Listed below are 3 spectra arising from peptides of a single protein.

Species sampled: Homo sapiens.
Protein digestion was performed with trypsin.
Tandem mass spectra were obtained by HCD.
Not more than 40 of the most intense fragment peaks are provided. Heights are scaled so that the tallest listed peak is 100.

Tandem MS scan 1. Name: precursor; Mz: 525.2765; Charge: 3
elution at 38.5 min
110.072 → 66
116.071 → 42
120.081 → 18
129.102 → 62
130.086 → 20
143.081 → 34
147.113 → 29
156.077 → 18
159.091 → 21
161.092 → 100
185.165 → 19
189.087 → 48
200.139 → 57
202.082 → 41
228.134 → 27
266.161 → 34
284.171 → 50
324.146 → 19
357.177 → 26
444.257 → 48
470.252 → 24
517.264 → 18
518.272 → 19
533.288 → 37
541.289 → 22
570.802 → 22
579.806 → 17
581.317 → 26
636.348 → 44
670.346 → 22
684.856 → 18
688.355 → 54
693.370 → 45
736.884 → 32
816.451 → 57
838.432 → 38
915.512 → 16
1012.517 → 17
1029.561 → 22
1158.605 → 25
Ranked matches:
1. TSNLENVKFAWHK (secure)
Peak assignments: [(110.072, "H immonium"), (120.081, "F immonium"), (129.102, "y1-H2O"), (130.086, "y1-NH3"), (147.113, "y1"), (159.091, "W immonium"), (161.092, "a2"), (189.087, "b2"), (200.139, "int(NL-CO)"), (202.082, "int(SN)"), (228.134, "int(NL)"), (266.161, "y2-H2O"), (284.171, "y2"), (324.146, "int(WH)"), (357.177, "int(NLE)"), (470.252, "y3"), (517.264, "b9^2"), (533.288, "int(KFAW)"), (541.289, "y4"), (570.802, "y9-H2O^2"), (579.806, "y9^2"), (636.348, "y10^2"), (684.856, "y11-NH3^2"), (688.355, "y5"), (693.370, "y11^2"), (736.884, "y12^2"), (816.451, "y6"), (915.512, "y7"), (1029.561, "y8"), (1158.605, "y9")]

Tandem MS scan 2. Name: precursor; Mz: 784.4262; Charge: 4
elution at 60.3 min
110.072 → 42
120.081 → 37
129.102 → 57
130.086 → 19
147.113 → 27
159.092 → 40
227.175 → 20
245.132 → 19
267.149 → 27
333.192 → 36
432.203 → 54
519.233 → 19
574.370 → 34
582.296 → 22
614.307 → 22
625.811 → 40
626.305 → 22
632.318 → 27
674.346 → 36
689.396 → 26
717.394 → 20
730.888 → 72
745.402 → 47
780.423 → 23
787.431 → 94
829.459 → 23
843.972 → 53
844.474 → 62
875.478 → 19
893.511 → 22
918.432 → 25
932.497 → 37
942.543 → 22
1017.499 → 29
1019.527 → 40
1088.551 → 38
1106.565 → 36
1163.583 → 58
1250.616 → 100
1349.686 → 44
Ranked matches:
1. FFHSLLGTNAKMLIIVVSGSSGWDKLWK (secure)
Peak assignments: [(110.072, "H immonium"), (120.081, "F immonium"), (129.102, "y1-H2O"), (130.086, "y1-NH3"), (147.113, "y1"), (159.092, "W immonium"), (227.175, "int(LL)"), (245.132, "int(ML)"), (267.149, "a2"), (333.192, "y2"), (432.203, "b3"), (519.233, "b4"), (574.370, "y4"), (582.296, "y10^2"), (614.307, "b5-H2O"), (625.811, "y11^2"), (632.318, "b5"), (674.346, "b12^2"), (689.396, "y5"), (730.888, "b13^2"), (745.402, "b6"), (787.431, "b14^2"), (843.972, "b15^2"), (844.474, "b15^2+i"), (875.478, "y6"), (893.511, "b16^2"), (932.497, "y7"), (1019.527, "y8"), (1088.551, "b10"), (1106.565, "y9"), (1163.583, "y10"), (1250.616, "y11"), (1349.686, "y12")]

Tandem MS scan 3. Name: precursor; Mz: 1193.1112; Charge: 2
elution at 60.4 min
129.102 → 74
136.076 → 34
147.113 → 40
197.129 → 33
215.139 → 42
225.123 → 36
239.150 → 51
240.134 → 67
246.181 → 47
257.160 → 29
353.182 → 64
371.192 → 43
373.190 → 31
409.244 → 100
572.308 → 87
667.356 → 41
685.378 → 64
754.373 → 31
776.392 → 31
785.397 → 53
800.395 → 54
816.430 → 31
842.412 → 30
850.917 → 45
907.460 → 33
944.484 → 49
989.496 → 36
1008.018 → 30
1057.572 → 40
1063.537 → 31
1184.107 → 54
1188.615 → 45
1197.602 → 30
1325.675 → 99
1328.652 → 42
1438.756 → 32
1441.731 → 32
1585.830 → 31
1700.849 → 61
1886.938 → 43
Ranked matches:
1. ELQKWDFIHMIQMLYYVK (secure)
Peak assignments: [(129.102, "y1-H2O"), (136.076, "Y immonium"), (147.113, "y1"), (215.139, "a2"), (225.123, "b2-H2O"), (246.181, "y2"), (257.160, "int(QK)"), (353.182, "b3-H2O"), (371.192, "b3"), (373.190, "int(MIQ)"), (409.244, "y3"), (572.308, "y4"), (667.356, "b5-H2O"), (776.392, "b12-H2O^2"), (785.397, "b12^2"), (800.395, "b6"), (816.430, "y6"), (842.412, "b13-NH3^2"), (850.917, "b13^2"), (907.460, "b14^2"), (944.484, "y7"), (1008.018, "y15^2"), (1057.572, "y8"), (1063.537, "y16-NH3^2"), (1184.107, "prec-H2O^2"), (1188.615, "y9"), (1197.602, "b9"), (1325.675, "y10"), (1328.652, "b10"), (1438.756, "y11"), (1441.731, "b11"), (1585.830, "y12"), (1886.938, "y14")]

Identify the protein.
Histamine N-methyltransferase (HNMT, P50135).

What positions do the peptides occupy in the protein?
TSNLENVKFAWHK (105-117), ELQKWDFIHMIQMLYYVK (132-149), FFHSLLGTNAKMLIIVVSGSSGWDKLWK (157-184).

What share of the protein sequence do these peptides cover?
The protein has 292 residues and they cover 59 of them (20%).